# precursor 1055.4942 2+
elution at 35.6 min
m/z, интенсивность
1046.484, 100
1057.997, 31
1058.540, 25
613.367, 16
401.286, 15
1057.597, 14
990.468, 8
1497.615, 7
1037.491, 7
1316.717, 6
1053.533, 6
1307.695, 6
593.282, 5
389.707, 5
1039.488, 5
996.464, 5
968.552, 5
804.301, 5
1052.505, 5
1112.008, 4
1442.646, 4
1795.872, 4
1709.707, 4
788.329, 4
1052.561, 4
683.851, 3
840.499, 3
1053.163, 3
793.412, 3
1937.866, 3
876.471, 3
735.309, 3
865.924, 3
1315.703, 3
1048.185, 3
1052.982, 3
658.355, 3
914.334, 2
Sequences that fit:
- ESQQESDSNHQNLPDLIR | 90%
Modifications: none; Formula: C85H136N28O35; Monoisotopic mass: 2108.9723 Da; Precursor mass error: +0.7 ppm; Cleavages seen: 5 of 17; Order not shown by the fragments: E1-D7, S8-H10, N12-L13, P14-D15, L16-R18
Annotation:
401.286	y(3)
613.367	y(5)
804.301	b(7)
840.499	y(7)
968.552	y(8)
1046.484	parent-H2O++
1497.615	b(13)
1709.707	b(15)

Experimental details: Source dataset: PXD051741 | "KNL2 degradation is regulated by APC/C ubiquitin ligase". The sample material stems from Arabidopsis thaliana. Sample conditions: extract: IgG bead affinity purification, in-gel tryptic digest. Protein digestion was performed with trypsin. Instrument of acquisition: maXis.